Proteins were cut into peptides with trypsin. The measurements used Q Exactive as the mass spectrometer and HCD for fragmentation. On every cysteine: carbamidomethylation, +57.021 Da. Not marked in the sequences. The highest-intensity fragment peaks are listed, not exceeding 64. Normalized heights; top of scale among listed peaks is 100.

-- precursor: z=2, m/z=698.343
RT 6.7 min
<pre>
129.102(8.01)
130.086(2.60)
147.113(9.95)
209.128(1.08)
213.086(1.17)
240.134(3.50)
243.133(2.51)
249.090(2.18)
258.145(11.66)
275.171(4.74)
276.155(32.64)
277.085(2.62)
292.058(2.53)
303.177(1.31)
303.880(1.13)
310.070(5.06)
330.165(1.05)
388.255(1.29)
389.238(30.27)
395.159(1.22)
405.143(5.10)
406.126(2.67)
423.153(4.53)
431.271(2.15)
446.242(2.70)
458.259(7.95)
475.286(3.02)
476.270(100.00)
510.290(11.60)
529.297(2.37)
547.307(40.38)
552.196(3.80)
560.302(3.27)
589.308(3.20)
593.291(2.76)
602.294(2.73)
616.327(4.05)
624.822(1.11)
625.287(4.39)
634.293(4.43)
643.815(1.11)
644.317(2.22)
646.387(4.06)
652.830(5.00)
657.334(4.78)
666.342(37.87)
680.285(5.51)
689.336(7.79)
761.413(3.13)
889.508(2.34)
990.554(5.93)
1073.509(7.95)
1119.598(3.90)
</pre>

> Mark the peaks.
mz,ion
147.113,y1
276.155,y2
646.387,y5
761.413,y6
889.508,y7
990.554,y8
1119.598,y9
560.302,y9²⁺
624.822,y10²⁺
277.085,b2
406.126,b3
625.287,b10²⁺
129.102,y1-H2O
130.086,y1-NH3
258.145,y2-H2O
213.086,b2-CH4SO
249.090,a2
666.342,parent-CH4SO²⁺
689.336,parent-H2O²⁺

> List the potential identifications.
M[Oxidation]EETKDRLTEK (prob. 0.99)

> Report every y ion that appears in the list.
y1, y2, y5, y6, y7, y8, y9 and y10.

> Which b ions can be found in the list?
b2, b3 and b10.

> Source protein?
Protein FAM210A (FAM210A, Q96ND0), residues 247 to 257.

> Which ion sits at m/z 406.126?
The identity of the m/z 406.126 peak is b3: the first 3 residues (MEE), charge 1+.